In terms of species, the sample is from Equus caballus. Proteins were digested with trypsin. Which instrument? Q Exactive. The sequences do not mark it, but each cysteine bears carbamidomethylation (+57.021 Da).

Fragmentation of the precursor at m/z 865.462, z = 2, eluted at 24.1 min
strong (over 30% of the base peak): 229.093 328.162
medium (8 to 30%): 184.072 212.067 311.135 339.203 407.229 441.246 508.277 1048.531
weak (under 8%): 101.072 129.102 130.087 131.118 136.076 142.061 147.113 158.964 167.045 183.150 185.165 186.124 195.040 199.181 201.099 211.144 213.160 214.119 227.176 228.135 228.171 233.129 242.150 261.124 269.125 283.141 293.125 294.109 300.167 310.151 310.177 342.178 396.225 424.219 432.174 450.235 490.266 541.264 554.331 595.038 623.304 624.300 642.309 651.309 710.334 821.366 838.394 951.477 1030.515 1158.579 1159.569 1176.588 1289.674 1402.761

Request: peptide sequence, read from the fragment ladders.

Taking the precursor at m/z 865.462 with its charge of 2+, we get a neutral mass of 1728.909 Da.

y ladder from the C-terminus, baseline water + proton = 19.018:
y1 147.113: +128.095 = K
y2 310.177: +163.064 = Y
y3 407.229: +97.052 = P
y4 508.277: +101.048 = T
y5 623.304: +115.027 = D
y6 710.334: +87.030 = S
y7 838.394: +128.060 = Q
y8 951.477: +113.083 = L/I
y9 1048.531: +97.054 = P
y10 1176.588: +128.057 = Q
y11 1289.674: +113.086 = L/I
y12 1402.761: +113.087 = L/I
Spacing between the final y ion and MH+: 327.16 = a gap, not read here

b-ion series, N-terminus onward, starting at 1.007 (a proton):
b2 229.093: +228.086 = a mass that would fit M + P, or N + N
b3 328.162: +99.069 = V
b4 441.246: +113.084 = L/I
b5 554.331: +113.085 = L/I

These steps get as far as (228.086 Da)VLLQPLQSDTPYK, leaving the gaps open. L stands for leucine or isoleucine, which have the same mass.

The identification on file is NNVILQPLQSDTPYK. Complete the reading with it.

NN weighs 228.086, for the gap of 228.086.
Total: 1728.905 Da calculated, 1728.909 Da from the precursor.

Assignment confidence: 99%
Identified fragments:
| m/z | ion |
|---|---|
| 229.09 | b2 |
| 328.16 | b3 |
| 1048.53 | y9 |
| 212.07 | b2-NH3 |
| 407.23 | y3 |
| 339.20 | internal-LQP |
| 508.28 | y4 |
| 441.25 | b4 |
| 311.14 | b3-NH3 |
| 300.17 | a3 |
| 1159.57 | y10-NH3 |
| 1289.67 | y11 |
| 710.33 | y6 |
| 242.15 | internal-LQ |
| 101.07 | imm. Q |
| 201.10 | a2 |
| 233.13 | internal-PY-CO |
| 541.26 | internal-PLQSD |
| 147.11 | y1 |
| 211.14 | internal-PL |
| 1402.76 | y12 |
| 310.18 | y2 |
| 838.39 | y7 |
| 642.31 | internal-PLQSDT |
| 213.16 | internal-VI |
| 424.22 | b4-NH3 |
| 214.12 | internal-NV |
| 183.15 | internal-PL-CO |
| 1158.58 | y10-H2O |
| 185.17 | internal-VI-CO |
| 261.12 | internal-PY |
| 623.30 | y5 |
| 1030.52 | y9-H2O |
| 129.10 | y1-H2O |
| 821.37 | y7-NH3 |
| 310.15 | b3-H2O |
| 490.27 | y4-H2O |
| 199.18 | internal-IL-CO |
| 1176.59 | y10 |
| 130.09 | y1-NH3 |
| 136.08 | imm. Y |
| 186.12 | internal-NV-CO |
| 554.33 | b5 |
| 432.17 | internal-QSDT |
| 951.48 | y8 |
| 227.18 | internal-IL |